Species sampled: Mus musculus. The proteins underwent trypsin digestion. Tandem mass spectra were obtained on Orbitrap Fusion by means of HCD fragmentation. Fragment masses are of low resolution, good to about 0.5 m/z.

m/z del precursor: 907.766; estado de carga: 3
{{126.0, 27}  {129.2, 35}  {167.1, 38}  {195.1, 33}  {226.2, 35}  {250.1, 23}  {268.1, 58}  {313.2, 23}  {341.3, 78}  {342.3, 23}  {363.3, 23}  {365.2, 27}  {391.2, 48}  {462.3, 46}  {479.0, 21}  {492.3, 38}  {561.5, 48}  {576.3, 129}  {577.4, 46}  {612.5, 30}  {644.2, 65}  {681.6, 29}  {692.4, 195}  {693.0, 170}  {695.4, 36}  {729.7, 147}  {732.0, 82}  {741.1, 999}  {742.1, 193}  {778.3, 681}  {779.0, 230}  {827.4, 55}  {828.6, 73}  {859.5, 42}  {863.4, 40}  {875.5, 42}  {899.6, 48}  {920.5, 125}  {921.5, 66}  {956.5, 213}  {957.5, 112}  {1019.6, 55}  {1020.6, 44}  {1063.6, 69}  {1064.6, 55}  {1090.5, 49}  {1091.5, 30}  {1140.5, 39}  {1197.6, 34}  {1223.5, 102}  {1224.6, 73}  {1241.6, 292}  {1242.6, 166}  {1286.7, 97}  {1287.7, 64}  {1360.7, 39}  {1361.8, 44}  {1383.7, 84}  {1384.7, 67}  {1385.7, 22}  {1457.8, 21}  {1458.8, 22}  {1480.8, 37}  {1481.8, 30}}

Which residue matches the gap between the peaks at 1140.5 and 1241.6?
The two peaks differ by 101.1; this matches threonine (T), residue mass 101.0.

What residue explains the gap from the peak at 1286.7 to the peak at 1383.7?
For a gap of 97.0, the match is proline (P), with residue mass 97.1.

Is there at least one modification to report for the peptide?
None.

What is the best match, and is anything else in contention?
1. AGGPKPCSEEPSTPPPVAVGTGEPGGSMK (confidence 0.99)

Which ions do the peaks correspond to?
365.2 y3 | 462.3 y5-NH3 | 576.3 y6 | 577.4 y6 13C | 692.4 y15 2+ | 732.0 y16-H2O 2+ | 741.1 y16 2+ | 827.4 b9 | 863.4 y9 | 920.5 y10 | 921.5 y10 13C | 956.5 b10 | 957.5 b10 13C | 1019.6 y11 | 1020.6 y11 13C | 1090.5 y12 | 1091.5 y12 13C | 1140.5 b12 | 1223.5 b13-H2O | 1241.6 b13 | 1242.6 b13 13C | 1286.7 y14 | 1287.7 y14 13C | 1383.7 y15 | 1384.7 y15 13C | 1480.8 y16 | 1481.8 y16 13C

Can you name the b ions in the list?
b9, b10, b12 and b13.